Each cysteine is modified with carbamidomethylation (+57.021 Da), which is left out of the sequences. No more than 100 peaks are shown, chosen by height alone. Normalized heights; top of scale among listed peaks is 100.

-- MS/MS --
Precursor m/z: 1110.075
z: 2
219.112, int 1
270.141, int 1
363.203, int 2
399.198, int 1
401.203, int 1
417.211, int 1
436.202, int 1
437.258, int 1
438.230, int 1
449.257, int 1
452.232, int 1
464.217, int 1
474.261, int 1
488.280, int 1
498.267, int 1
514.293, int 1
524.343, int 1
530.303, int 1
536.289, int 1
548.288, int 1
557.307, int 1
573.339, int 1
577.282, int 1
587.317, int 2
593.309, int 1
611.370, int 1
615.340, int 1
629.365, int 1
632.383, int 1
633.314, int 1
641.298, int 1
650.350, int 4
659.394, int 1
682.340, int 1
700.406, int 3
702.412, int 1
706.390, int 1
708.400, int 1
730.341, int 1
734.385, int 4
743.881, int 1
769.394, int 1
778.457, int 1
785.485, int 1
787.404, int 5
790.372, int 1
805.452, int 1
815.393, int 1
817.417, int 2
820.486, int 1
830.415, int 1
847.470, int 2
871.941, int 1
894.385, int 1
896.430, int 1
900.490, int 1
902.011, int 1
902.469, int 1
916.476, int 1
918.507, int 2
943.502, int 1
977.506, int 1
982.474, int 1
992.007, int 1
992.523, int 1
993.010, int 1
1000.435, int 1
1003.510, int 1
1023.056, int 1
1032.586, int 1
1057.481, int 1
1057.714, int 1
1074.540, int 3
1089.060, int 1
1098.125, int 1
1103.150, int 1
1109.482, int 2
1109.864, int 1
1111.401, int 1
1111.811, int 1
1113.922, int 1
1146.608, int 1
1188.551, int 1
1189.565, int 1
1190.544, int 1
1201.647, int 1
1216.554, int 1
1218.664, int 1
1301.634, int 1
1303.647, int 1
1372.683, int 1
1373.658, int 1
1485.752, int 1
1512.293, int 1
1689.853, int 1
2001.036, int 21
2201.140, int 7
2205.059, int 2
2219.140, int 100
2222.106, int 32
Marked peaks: y6 at 650.350, y7 at 787.404, y11 at 1188.551, y12 at 1301.634, y13 at 1372.683, y14 at 1485.752, y16 at 1689.853, y19 at 2001.036, b2 at 219.112, b4 at 417.211, b6 at 587.317, b7 at 734.385, b8 at 847.470, b9 at 918.507, b11 at 1146.608, y6-NH3 at 633.314, y7-H2O at 769.394, y19-H2O++ at 992.007, b4-H2O at 399.198, b9-H2O at 900.490, a7 at 706.390, parent at 2219.140, int PTLGFL at 629.365
Possible sequences: {"AFPTLGFLALDASQHSSLSTR": 0.99}
Elemental formula: C99H155N27O31
Intensity explained: 63%
Bond coverage: 11 of 20
Source protein: Thioredoxin domain-containing protein 15 (Txndc15, Q6P6J9)
Species: Mus musculus
Neutral mass: 2218.135 Da
Residues whose order the peaks leave open: A1-F2, P3-T4, A12-Q14, S16-R21

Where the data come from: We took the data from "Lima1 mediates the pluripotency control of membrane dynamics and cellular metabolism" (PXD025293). Organism of origin: Mus musculus. Conditions of this sample: treatment: proximity-dependent biotinylation of Lima1 interactors; extract: anti-biotin antibody enrichment of biotinylated peptides. Proteins were subjected to digestion with trypsin. The measurements were made on timsTOF Pro. Processing: isotope clusters collapsed and converted to charge 1; other peaks left as measured.